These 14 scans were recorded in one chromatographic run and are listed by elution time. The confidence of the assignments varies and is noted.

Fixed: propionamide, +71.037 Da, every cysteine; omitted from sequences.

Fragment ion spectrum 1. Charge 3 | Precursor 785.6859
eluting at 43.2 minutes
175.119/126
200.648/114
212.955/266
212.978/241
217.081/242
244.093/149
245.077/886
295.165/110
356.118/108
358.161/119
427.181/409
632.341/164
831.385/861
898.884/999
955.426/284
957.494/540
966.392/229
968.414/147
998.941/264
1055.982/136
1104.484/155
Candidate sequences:
1. DELSLPESNHQTGDPAETEER isolated at M+1	probable, 90%
Modifications: none
Calculated mass: 2353.0306 Da
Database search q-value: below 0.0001
Precursor neutral mass: 2354.036 Da (M+1 peak)
Residues whose order the peaks leave open: D1-E2, P6-Q11, T12-D14, P15-E20
Peak labels: y16++ at 898.884 | b2 at 245.077 | y7 at 831.385 | b4-H2O at 427.181 | y17++ at 955.426 | y18++ at 998.941 | a2 at 217.081 | y10 at 1104.484 | b9-NH3 at 968.414 | y1 at 175.119 | b3 at 358.161

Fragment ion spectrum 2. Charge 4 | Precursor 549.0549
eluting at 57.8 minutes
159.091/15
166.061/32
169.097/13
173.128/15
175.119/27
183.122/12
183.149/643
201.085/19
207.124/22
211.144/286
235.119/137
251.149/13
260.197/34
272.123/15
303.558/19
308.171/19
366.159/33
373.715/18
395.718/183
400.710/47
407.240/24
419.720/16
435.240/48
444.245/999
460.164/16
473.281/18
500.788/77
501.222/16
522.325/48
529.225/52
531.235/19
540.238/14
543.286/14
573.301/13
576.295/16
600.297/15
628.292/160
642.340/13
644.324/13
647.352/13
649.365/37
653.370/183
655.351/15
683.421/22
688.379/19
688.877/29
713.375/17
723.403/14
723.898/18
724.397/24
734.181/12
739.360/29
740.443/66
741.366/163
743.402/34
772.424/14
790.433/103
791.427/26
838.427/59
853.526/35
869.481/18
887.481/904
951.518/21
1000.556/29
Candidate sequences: no peptide assigned
Precursor neutral mass: 2192.190 Da

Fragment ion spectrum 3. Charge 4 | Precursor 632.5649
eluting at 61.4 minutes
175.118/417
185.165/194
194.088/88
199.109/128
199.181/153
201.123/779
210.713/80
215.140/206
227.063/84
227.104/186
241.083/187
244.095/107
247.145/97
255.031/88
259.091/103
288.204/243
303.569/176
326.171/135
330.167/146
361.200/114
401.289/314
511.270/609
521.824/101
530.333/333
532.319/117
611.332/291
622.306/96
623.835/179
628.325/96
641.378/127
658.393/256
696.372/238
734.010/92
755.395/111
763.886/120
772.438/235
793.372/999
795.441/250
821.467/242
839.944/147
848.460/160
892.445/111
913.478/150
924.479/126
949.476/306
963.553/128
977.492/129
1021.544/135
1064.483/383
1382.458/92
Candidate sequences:
1. SLEEDQEAVRPLEEENQELLR isolated at M+1	probable, 90%
Modifications: none
Calculated mass: 2525.2245 Da
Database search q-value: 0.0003
Precursor neutral mass: 2526.230 Da (M+1 peak)
Residues whose order the peaks leave open: S1-L2, E4-E7, A8-E15
Peak labels: b2 at 201.123 | y1 at 175.118 | y4 at 530.333 | y3 at 401.289 | y5 at 658.393 | y2 at 288.204 | y6 at 772.438 | y14++ at 848.460 | y14-NH3++ at 839.944 | b3 at 330.167

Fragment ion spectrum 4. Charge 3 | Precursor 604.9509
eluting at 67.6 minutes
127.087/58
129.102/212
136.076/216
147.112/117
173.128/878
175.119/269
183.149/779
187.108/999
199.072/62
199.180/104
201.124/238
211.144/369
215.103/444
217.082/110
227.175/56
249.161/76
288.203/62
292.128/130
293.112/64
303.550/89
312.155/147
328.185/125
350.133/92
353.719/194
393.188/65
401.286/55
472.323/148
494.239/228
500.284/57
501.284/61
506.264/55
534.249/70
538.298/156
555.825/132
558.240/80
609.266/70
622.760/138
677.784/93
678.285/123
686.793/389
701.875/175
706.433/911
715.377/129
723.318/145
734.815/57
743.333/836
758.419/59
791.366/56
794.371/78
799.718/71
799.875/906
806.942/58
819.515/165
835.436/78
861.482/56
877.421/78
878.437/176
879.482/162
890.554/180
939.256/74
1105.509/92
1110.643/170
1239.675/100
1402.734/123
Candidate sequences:
1. DVILQELQENDTSMR and a sodium ion in place of a proton (+21.982 Da), position not fixed by the fragments	probable, 90%
Precursor neutral mass: 1811.831 Da
Peak labels: a2 at 187.108 | y13++ at 799.875 | y12++ at 743.333 | b2 at 215.103 | y11++ at 686.793 | y1 at 175.119 | y4 at 494.239 | y6 at 723.318 | y10++ at 622.760 | b3 at 328.185 | y11-NH3++ at 678.285 | y11-H2O++ at 677.784 | y9++ at 558.240 | y5 at 609.266 | y3 at 393.188 | y12-NH3++ at 734.815 | y13-NH3++ at 791.366

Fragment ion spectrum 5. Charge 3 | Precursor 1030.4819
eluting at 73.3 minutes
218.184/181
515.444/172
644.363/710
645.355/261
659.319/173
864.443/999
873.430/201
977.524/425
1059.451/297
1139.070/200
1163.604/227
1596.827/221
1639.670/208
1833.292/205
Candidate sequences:
1. EEQMLAHGYPAYTTSCAWLGYPDATLK isolated at M+2	uncertain, 60%
Precursor neutral mass: 3088.424 Da (M+2 peak)
Peak labels: y8 at 864.443 | y6 at 644.363 | y9 at 977.524 | b9 at 1059.451 | y10 at 1163.604

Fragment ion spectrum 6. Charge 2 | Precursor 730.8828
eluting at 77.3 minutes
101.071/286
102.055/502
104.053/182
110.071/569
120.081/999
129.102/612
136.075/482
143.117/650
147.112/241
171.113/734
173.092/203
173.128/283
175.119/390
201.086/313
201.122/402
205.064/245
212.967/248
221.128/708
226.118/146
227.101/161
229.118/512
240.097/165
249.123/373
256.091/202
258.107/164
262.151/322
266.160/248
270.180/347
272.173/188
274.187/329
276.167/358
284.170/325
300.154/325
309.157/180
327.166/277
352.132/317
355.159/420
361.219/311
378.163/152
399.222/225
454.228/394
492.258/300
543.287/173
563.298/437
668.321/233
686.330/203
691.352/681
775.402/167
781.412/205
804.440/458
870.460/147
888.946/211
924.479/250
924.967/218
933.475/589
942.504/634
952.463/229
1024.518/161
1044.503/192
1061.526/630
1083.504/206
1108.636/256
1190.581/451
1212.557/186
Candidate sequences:
1. GIVEQEIQAMVSR isolated at M+1	secure, 99%
Modifications: none
Calculated mass: 1458.7501 Da
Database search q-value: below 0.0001
Precursor neutral mass: 1459.751 Da (M+1 peak)
Residues whose order the peaks leave open: G1-I2
Peak labels: b2 at 171.113 | y6 at 691.352 | a2 at 143.117 | y9 at 1061.526 | y8 at 933.475 | immonium E at 102.055 | y7 at 804.440 | y10 at 1190.581 | y5 at 563.298 | y1 at 175.119 | b3 at 270.180 | y2 at 262.151 | y3 at 361.219 | y4 at 492.258 | immonium Q at 101.071 | b4 at 399.222 | y9-NH3 at 1044.503 | immonium M at 104.053

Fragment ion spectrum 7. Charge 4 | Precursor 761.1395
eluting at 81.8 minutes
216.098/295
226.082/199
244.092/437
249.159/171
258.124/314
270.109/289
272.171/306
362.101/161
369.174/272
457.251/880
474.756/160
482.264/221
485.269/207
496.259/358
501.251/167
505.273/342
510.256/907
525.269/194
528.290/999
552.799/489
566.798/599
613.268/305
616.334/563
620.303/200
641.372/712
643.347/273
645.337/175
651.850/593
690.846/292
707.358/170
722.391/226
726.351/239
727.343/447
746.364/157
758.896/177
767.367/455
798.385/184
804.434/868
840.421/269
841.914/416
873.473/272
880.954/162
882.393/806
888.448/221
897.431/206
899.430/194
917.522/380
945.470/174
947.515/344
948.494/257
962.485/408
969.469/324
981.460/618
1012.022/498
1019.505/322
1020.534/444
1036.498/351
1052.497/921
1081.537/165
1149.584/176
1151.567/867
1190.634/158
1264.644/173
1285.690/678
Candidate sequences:
1. NEPLASYLGYTVSSATTPGDVLYIAGQPR isolated at M+1	probable, 90%
Modifications: none
Calculated mass: 3039.5189 Da
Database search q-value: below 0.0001
Precursor neutral mass: 3040.529 Da (M+1 peak)
Residues whose order the peaks leave open: N1-E2, P3-A5, S6-L8, Y10-T17, P18-V21, G26-Q27, P28-R29
Peak labels: y5 at 528.290 | y4 at 457.251 | y7 at 804.434 | y6 at 641.372 | y12 at 1285.690 | b2 at 244.092 | y8 at 917.522 | y2 at 272.171 | a2 at 216.098 | int. PGD at 270.109 | y12++ at 643.347 | int. PGDV at 369.174 | b8 at 888.448 | int. PGDVL at 482.264 | b2-H2O at 226.082 | b5 at 525.269 | b9 at 945.470

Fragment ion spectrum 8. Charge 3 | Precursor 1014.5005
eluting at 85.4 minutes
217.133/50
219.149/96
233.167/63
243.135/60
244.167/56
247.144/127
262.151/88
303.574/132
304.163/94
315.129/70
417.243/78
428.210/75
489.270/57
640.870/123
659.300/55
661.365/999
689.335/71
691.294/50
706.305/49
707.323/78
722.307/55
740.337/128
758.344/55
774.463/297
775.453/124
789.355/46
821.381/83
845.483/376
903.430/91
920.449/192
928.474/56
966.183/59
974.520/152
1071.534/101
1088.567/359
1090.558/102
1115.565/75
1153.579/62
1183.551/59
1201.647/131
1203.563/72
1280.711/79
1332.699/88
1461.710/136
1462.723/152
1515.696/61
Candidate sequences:
1. VFLESMNVGSSEQAVEMLNEALPFIER isolated at M+2	secure, 99%
Modifications: none
Calculated mass: 3038.4729 Da
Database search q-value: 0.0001
Precursor neutral mass: 3040.480 Da (M+2 peak)
Residues whose order the peaks leave open: V1-F2, L3-E4, S5-N7, G9-E16, P23-F24, E26-R27
Peak labels: y5 at 661.365 | y7 at 845.483 | y9 at 1088.567 | y6 at 774.463 | b8 at 920.449 | y8 at 974.520 | y26-H2O++ at 1461.710 | y10 at 1201.647 | b2 at 247.144 | y9-NH3 at 1071.534 | a2 at 219.149 | y2 at 304.163 | b8-NH3 at 903.430 | y11 at 1332.699 | b7 at 821.381 | y3 at 417.243 | int. EQAV at 428.210 | b6-H2O at 689.335 | int. NEA at 315.129 | int. LE at 243.135 | b4 at 489.270

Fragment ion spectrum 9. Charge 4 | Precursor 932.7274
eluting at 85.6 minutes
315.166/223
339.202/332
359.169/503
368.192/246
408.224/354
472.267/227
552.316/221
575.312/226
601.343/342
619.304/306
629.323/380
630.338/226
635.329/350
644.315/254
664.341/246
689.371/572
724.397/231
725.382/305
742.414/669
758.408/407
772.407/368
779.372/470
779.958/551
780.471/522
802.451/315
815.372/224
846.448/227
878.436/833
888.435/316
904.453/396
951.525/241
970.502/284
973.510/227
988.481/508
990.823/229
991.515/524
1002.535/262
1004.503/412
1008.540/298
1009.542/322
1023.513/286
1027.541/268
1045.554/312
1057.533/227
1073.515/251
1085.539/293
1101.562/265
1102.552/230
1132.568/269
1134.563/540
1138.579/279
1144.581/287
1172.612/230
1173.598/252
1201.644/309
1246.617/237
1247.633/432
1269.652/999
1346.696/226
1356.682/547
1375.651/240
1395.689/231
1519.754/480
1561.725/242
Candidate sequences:
1. NVTASGVIPQISLIMGPCAGGAVYSPALTDFTFMVK isolated at M+1	probable, 85%
2. NVTASGVIPQ[+0.9840]ISLIMGPCAGGAVYSPALTDFTFMVK	outside chance, 5%
Modifications: only the fixed ones
Calculated mass: 3725.8871 Da
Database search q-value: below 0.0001
Precursor neutral mass: 3726.880 Da (M+1 peak)
Residues whose order the peaks leave open: N1-T3, A4-V7, P9-G16, P17-V23, T29-D30, F31-K36
Peak labels (top candidate): y11 at 1269.652 | b8 at 742.414 | y12 at 1356.682 | y8 at 988.481 | y13 at 1519.754 | b7 at 629.323 | y6 at 772.407 | y11++ at 635.329 | int. IPQ at 339.202 | b8-NH3 at 725.382 | y9 at 1101.562 | y20++ at 1073.515 | b4-H2O at 368.192 | b8-H2O at 724.397 | y10 at 1172.612 | b3 at 315.166

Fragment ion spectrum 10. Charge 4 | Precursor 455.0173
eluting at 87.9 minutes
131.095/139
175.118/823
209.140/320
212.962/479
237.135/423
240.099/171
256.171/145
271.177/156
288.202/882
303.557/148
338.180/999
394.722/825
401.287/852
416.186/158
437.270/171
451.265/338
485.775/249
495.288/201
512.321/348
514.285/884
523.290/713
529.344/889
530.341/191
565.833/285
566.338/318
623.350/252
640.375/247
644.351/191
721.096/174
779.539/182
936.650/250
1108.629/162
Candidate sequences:
1. HVTVTHLLSGLEQILR isolated at M+1	secure, 99%
Modifications: none
Calculated mass: 1815.0367 Da
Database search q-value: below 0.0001
Precursor neutral mass: 1816.040 Da (M+1 peak)
Residues whose order the peaks leave open: H1-V2, V4-L7, S9-G10, L11-E12
Peak labels: b3 at 338.180 | y4 at 529.344 | b10-H2O++ at 514.285 | y2 at 288.202 | y3 at 401.287 | b7++ at 394.722 | y1 at 175.118 | b10++ at 523.290 | b2 at 237.135 | y4-NH3 at 512.321 | b8++ at 451.265 | a2 at 209.140 | b9-H2O++ at 485.775 | y5-H2O at 640.375 | b12++ at 644.351 | y2-NH3 at 271.177

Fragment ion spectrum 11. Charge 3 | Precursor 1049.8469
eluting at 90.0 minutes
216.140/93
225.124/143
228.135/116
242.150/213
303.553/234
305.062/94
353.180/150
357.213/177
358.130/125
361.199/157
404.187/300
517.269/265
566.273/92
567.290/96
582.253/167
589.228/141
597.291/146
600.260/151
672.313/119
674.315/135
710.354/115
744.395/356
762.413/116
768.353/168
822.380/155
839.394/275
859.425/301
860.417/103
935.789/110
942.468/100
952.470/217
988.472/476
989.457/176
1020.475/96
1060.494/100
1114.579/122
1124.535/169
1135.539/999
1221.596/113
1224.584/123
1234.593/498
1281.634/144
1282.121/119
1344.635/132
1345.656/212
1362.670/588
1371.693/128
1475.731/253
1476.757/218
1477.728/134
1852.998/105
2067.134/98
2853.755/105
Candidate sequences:
1. EIQNDPAALEDFGGTLLQVFEDNLLNDR isolated at M+1	probable, 90%
Modifications: none
Calculated mass: 3145.5204 Da
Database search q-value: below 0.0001
Precursor neutral mass: 3146.519 Da (M+1 peak)
Residues whose order the peaks leave open: E1-D5, P6-A7, E10-L16, N23-L24, N26-R28
Peak labels: y9 at 1135.539 | y11 at 1362.670 | y10 at 1234.593 | y8 at 988.472 | y6 at 744.395 | y7 at 859.425 | y3 at 404.187 | b8 at 839.394 | y4 at 517.269 | y12 at 1475.731 | b9 at 952.470 | int. IQ at 242.150 | y11-NH3 at 1345.656 | b7 at 768.353 | b5-H2O at 582.253 | b5 at 600.260 | b3-H2O at 353.180 | b2-H2O at 225.124 | y11-H2O at 1344.635 | int. QV at 228.135

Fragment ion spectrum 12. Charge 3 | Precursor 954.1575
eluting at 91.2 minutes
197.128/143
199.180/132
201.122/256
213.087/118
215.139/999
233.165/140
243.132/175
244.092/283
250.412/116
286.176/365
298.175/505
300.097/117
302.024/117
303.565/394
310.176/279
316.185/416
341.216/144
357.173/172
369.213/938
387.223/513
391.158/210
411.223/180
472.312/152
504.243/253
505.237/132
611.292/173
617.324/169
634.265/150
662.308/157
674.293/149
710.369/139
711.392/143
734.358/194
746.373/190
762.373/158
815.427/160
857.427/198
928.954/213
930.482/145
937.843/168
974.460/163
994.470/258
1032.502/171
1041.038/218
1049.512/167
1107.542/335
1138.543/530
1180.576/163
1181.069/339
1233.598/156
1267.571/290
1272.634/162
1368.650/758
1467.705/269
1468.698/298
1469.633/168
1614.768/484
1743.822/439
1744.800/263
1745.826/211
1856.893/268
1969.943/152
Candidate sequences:
1. TITAIFDQLLEFVTEGSHFVEATYK isolated at M+1	secure, 99%
Modifications: none
Calculated mass: 2858.4378 Da
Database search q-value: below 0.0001
Precursor neutral mass: 2859.451 Da (M+1 peak)
Residues whose order the peaks leave open: T1-I2, F6-D7, Q8-L9, G16-H18, E21-A22, Y24-K25
Peak labels: b2 at 215.139 | b4-H2O at 369.213 | y12 at 1368.650 | y10 at 1138.543 | b4 at 387.223 | b3-H2O at 298.175 | y14 at 1614.768 | y15 at 1743.822 | b3 at 316.185 | int. ITA at 286.176 | b21-NH3++ at 1181.069 | y13 M+1 at 1468.698 | y11 at 1267.571 | int. DQ at 244.092 | y2 at 310.176 | y13 at 1467.705 | y16 at 1856.893 | int. VT at 201.122 | int. IFDQ at 504.243 | y16++ at 928.954 | int. FDQ at 391.158 | y7 at 857.427 | y13++ at 734.358 | y3 at 411.223 | int. LE at 243.132 | y5 at 611.292 | int. DQL at 357.173 | y18++ at 1049.512 | y20++ at 1180.576 | y22++ at 1272.634 | b2-H2O at 197.128 | y6 at 710.369

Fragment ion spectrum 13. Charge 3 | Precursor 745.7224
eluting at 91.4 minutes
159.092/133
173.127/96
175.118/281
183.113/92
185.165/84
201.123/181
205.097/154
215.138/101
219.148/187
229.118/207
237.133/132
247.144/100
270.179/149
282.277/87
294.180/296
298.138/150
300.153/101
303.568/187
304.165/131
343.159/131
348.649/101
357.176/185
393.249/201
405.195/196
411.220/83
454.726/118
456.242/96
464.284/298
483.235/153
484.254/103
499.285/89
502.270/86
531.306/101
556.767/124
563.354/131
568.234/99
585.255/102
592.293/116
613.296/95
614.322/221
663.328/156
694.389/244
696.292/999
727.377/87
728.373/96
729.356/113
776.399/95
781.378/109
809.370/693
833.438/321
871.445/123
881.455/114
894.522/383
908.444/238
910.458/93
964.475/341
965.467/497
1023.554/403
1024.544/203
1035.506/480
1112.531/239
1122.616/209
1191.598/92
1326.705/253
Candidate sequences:
1. HVSDEQIVGFVESLMVAVFK isolated at M+1	secure, 99%
Modifications: none
Calculated mass: 2233.1453 Da
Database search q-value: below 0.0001
Precursor neutral mass: 2234.145 Da (M+1 peak)
Residues whose order the peaks leave open: H1-V2, S3-E5, E12-L14, F19-K20
Peak labels: b6 at 696.292 | b7 at 809.370 | b9 at 965.467 | b19-H2O++ at 1035.506 | y9 at 1023.554 | y4 at 464.284 | y2 at 294.180 | y12 at 1326.705 | y6 at 694.389 | b10 at 1112.531 | b8 at 908.444 | y10 at 1122.616 | int. VE at 229.118 | y3 at 393.249 | b7++ at 405.195 | int. FV-CO at 219.148 | int. SL at 201.123 | int. GF at 205.097 | b9++ at 483.235 | int. IVG at 270.179 | b2 at 237.133 | int. VGF at 304.165 | y5 at 563.354 | b10++ at 556.767 | b8++ at 454.726 | a7 at 781.378 | b6++ at 348.649 | int. FV at 247.144 | b5 at 568.234 | int. SL-CO at 173.127 | int. SL-H2O at 183.113

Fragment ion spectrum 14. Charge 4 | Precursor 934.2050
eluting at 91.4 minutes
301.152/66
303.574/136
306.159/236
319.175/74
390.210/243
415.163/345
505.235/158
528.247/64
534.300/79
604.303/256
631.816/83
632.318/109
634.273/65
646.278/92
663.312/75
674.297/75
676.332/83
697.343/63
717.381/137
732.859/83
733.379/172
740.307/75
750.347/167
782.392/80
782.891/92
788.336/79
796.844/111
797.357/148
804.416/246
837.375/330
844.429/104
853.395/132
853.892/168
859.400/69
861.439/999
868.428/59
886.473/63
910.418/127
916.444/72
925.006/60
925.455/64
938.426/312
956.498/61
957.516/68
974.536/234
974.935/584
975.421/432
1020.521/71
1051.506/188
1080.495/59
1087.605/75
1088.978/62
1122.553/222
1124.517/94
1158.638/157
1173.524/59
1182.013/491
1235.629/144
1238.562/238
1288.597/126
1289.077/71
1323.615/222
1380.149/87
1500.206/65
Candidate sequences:
1. CRDQDFHSGTFGGILNEPMADLVALLGSLVDASGR isolated at M+1	secure, 99%
Modifications: only the fixed ones
Calculated mass: 3731.8036 Da
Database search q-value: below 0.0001
Precursor neutral mass: 3732.791 Da (M+1 peak)
Residues whose order the peaks leave open: C1-G13, P18-M19, S33-R35
Peak labels: y9 at 861.439 | b17++ at 974.935 | b21++ at 1182.013 | int. PMAD at 415.163 | y6 at 604.303 | y8 at 804.416 | y4 at 390.210 | b22++ at 1238.562 | y10 at 974.536 | b24++ at 1323.615 | b15++ M+1 at 853.892 | y5 at 505.235 | y12 at 1158.638 | y7 at 717.381 | b15++ at 853.395 | b16++ at 910.418 | b14++ at 796.844 | y9-NH3 at 844.429 | b20++ at 1124.517 | b25++ at 1380.149 | b21+++ at 788.336 | b13++ at 740.307 | y11 at 1087.605 | y3 at 319.175 | y19++ at 957.516 | b28-NH3++ at 1500.206 | int. PMADL at 528.247 | b19++ at 1088.978 | y10-H2O at 956.498

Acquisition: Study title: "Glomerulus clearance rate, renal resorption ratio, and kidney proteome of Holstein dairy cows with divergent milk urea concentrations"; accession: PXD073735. The material is from Bos taurus. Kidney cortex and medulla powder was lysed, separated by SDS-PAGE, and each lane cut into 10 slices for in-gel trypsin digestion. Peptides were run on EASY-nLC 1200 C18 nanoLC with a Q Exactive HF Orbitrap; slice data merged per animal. Conditions of this sample: strain: German Holstein; material: kidney cortex and medulla; medium: total mixed ration, 15% crude protein. Protease used: trypsin. Mass spectrometer: Q Exactive HF.